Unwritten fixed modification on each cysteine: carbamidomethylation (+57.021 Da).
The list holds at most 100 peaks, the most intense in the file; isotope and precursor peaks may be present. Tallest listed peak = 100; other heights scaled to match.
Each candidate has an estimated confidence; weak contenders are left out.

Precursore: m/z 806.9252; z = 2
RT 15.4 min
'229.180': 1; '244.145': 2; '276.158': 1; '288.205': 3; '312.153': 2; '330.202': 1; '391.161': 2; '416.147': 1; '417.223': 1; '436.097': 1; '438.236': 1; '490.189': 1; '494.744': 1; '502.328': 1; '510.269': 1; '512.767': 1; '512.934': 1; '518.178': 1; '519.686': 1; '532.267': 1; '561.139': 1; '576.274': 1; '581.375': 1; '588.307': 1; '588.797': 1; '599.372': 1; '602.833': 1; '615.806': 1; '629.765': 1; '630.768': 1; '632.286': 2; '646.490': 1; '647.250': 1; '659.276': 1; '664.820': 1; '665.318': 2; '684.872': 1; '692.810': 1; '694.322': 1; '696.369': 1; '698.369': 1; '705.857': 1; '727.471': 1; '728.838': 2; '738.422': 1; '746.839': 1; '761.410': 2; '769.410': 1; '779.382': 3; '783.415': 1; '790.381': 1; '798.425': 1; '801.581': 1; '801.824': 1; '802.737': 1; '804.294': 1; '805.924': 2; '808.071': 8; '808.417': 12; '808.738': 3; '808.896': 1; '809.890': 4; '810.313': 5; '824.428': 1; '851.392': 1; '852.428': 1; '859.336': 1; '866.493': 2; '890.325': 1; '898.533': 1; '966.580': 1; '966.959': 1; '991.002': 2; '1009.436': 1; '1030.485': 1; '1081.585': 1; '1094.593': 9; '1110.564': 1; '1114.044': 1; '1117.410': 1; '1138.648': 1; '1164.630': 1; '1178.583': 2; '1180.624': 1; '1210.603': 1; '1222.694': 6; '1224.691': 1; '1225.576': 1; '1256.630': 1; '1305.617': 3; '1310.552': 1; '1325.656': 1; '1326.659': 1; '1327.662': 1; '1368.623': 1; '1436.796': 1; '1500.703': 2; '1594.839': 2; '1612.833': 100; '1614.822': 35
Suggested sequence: FAGDKGYLTKEDLR, probable
PTMs: none; Formula: C72H113N19O23; Matched intensity: 11%; Bond coverage: 7 of 13; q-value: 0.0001; Species: Homo sapiens
Assigned peaks:
m/z 1094.593: y9+
m/z 1222.694: y10+
m/z 288.205: y2+
m/z 761.410: y6+
m/z 391.161: b4+
m/z 1327.662: b12+ 13C2
m/z 1325.656: b12+
m/z 1081.585: b10+
m/z 532.267: y4+
m/z 576.274: b6+
m/z 1326.659: b12+ 13C
m/z 1210.603: b11+
m/z 852.428: b8+
m/z 602.833: y10-H2O++
m/z 798.425: prec-NH3++

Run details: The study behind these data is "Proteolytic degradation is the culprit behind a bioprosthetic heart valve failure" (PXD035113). This one is from Homo sapiens. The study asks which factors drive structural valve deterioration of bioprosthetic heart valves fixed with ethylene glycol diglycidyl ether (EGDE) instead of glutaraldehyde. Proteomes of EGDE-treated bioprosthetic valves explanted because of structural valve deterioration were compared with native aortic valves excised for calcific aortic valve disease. Proteolysis: trypsin. Analysis was carried out on maXis.